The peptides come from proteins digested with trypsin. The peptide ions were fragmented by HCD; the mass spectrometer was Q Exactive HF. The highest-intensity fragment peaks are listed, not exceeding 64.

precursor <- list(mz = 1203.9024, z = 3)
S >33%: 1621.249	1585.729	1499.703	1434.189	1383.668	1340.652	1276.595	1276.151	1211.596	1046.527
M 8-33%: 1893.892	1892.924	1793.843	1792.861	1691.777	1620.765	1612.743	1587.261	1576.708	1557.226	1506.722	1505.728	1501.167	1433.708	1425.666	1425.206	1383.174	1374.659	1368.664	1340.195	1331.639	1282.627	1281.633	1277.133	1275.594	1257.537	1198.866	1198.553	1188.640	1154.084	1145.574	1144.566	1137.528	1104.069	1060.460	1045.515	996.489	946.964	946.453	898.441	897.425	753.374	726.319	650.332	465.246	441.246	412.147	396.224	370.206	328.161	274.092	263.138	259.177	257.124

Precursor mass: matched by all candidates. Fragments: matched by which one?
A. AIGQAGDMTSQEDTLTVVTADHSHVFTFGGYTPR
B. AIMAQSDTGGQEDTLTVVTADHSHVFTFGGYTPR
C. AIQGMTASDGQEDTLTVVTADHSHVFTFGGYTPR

A
Looking at matched b and y ions, we get 19 for A, 15 for B and 17 for C.

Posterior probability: 99%
Peak identities:
* 257.12 = internal GQA
* 370.21 = b4
* 441.25 = b5
* 650.33 = y6
* 726.32 = b8-H2O
* 753.37 = y13^2+
* 898.44 = y8
* 946.45 = y17^2+
* 1045.52 = y9
* 1046.53 = y19^2+
* 1060.46 = b11
* 1144.57 = y10
* 1145.57 = y10 iso1
* 1275.59 = y23^2+
* 1281.63 = y11
* 1282.63 = y11 iso1
* 1368.66 = y12
* 1374.66 = y25-NH3^2+
* 1383.17 = y25^2+
* 1433.71 = y26^2+
* 1505.73 = y13
* 1506.72 = y13 iso1
* 1576.71 = y29-NH3^2+
* 1620.77 = y14
* 1691.78 = y15
* 1792.86 = y16